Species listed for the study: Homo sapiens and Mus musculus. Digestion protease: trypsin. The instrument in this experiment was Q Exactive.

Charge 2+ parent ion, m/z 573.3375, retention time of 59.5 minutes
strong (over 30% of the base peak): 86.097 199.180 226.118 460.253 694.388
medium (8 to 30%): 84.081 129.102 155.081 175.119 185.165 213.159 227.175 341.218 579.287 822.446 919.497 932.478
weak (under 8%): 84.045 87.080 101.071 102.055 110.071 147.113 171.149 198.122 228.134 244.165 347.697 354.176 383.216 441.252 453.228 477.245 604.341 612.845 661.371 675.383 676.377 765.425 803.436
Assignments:
84.05 → Q-NH3 immonium
84.08 → K-NH3 immonium
86.10 → L/I immonium
101.07 → Q immonium
129.10 → y1-H2O
147.11 → y1
155.08 → internal PG
198.12 → internal PQ-CO
199.18 → a2
226.12 → internal PQ
227.18 → b2
244.17 → y2
341.22 → y3
347.70 → y6^2
354.18 → internal PQQ
383.22 → y7^2
460.25 → y9^2
579.29 → internal PGAPQQ
694.39 → y6
765.43 → y7
822.45 → y8
919.50 → y9
Top hit: LLPGAPQQPPK [secure, 99%]
Mods: none | Formula: C53H88N14O14 | Precursor error: +0.0 ppm | Matched intensity: 79% | Backbone bonds with an ion: 7 of 10 | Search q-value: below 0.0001 | Observed mass: 1144.660 Da | Order taken from the database: P6-Q8